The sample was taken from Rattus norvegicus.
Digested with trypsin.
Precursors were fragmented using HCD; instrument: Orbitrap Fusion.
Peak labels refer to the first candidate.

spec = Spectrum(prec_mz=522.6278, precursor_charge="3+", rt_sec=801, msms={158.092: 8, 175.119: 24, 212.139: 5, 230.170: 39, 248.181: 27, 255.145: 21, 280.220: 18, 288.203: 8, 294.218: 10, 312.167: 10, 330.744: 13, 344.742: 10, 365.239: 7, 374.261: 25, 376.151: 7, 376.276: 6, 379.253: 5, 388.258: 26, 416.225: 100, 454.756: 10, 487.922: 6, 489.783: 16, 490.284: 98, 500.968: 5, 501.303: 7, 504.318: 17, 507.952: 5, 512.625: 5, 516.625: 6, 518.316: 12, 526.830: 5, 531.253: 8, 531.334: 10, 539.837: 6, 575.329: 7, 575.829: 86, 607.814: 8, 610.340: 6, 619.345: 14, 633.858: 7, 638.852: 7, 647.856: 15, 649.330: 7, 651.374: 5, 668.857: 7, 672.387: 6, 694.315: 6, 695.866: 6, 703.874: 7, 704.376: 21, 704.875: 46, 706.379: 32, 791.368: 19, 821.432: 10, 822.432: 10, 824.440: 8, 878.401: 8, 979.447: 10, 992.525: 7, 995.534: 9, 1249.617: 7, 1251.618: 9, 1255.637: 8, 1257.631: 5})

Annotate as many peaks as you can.
175.119: y1 +R | 416.225: y4 +SGP | 531.253: y5 +D | 694.315: y6 +Y | 791.368: y7 +P | 878.401: y8 +S | 979.447: y9 +T | 294.218: b1++ +[TMT6plex]-K[TMT6plex] | 344.742: b2++ +T | 388.258: b3++ +S | 518.316: b5++ +PY | 575.829: b6++ +D | 619.345: b7++ +S | 647.856: b8++ +G | 158.092: y1-NH3 | 255.145: y2-NH3 | 312.167: y3-NH3 | 379.253: b3-H2O++ | 610.340: b7-H2O++ | 638.852: b8-H2O++ | 516.625: p-H2O+++ | 376.151: internal-PYD | 230.170: intact tag

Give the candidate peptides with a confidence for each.
1. [TMT6plex]-K[TMT6plex]TSPYDSGPR (99%)